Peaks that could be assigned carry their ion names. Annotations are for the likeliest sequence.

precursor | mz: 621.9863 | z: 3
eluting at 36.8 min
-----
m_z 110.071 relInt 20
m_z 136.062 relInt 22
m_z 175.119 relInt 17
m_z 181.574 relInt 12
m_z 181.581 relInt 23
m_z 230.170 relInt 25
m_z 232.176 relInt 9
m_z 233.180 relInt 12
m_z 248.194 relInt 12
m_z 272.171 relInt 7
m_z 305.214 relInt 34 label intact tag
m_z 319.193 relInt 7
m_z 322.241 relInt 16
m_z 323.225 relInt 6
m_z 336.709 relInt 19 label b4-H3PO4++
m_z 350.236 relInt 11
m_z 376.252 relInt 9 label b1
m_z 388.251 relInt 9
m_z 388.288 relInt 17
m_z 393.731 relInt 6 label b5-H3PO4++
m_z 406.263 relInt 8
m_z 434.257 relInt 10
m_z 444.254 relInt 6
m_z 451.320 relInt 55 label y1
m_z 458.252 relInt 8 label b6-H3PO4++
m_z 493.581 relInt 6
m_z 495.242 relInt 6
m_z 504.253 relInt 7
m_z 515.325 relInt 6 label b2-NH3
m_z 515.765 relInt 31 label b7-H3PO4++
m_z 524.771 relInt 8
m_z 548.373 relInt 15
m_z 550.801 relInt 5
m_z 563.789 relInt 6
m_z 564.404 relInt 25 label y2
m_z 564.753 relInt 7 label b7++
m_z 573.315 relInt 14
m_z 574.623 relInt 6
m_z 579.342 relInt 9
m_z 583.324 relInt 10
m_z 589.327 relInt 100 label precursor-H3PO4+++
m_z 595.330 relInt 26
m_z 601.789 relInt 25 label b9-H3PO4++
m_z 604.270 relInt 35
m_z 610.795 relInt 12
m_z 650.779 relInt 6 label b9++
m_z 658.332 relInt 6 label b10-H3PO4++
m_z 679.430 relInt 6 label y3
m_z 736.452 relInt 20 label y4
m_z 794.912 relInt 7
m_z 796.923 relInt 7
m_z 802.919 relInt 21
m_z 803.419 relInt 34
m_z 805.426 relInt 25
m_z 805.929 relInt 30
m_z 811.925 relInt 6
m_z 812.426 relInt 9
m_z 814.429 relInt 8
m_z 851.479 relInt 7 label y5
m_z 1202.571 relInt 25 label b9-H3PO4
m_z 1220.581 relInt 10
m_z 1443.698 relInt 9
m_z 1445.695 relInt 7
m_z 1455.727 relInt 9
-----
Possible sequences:
1. (tmtpro)-ARAS(ph)NEDGDIK(tmtpro), probability 99%
Precursor error: -0.7 ppm; Explained intensity: 40%; Cleavages seen: 6 of 10; From protein: SUMO-activating enzyme subunit 2 (Uba2, Q9Z1F9); Protein positions: 226-236; Protein's organism: Mus musculus; Precursor neutral mass: 1862.937 Da; Order not shown by the fragments: R2-E6

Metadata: Organism: Mus musculus. Recorded for this sample: material: bone marrow-derived macrophages. Digestion enzyme: trypsin. Fragmentation: HCD; instrument: Orbitrap Eclipse.